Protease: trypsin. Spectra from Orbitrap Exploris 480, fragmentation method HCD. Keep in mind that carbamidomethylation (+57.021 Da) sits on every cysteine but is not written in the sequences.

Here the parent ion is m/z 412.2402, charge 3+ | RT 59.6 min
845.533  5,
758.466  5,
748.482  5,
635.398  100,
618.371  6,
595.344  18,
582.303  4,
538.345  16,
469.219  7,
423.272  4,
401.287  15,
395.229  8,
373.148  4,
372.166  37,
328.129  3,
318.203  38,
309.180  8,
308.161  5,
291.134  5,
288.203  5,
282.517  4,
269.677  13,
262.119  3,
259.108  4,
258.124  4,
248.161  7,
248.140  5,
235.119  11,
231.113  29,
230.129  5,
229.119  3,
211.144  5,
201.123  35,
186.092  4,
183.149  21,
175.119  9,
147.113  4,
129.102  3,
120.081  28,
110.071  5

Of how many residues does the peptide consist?
Length: 10 residues.

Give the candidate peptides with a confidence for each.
{"QFNPLPHLIR": 0.99}

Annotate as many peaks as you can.
H immonium 110.071 | F immonium 120.081 | y1+ 175.119 | internal PL-CO 183.149 | internal PL 211.144 | internal PH 235.119 | a2+ 248.140 | b2-H2O+ 258.124 | b2-NH3+ 259.108 | internal FN 262.119 | y4++ 269.677 | y7+++ 282.517 | y2+ 288.203 | y5++ 318.203 | b3-H2O+ 372.166 | b3-NH3+ 373.148 | y3+ 401.287 | y7++ 423.272 | b4-H2O+ 469.219 | y4+ 538.345 | b5-H2O+ 582.303 | y5-NH3+ 618.371 | y5+ 635.398 | y6+ 748.482 | y7+ 845.533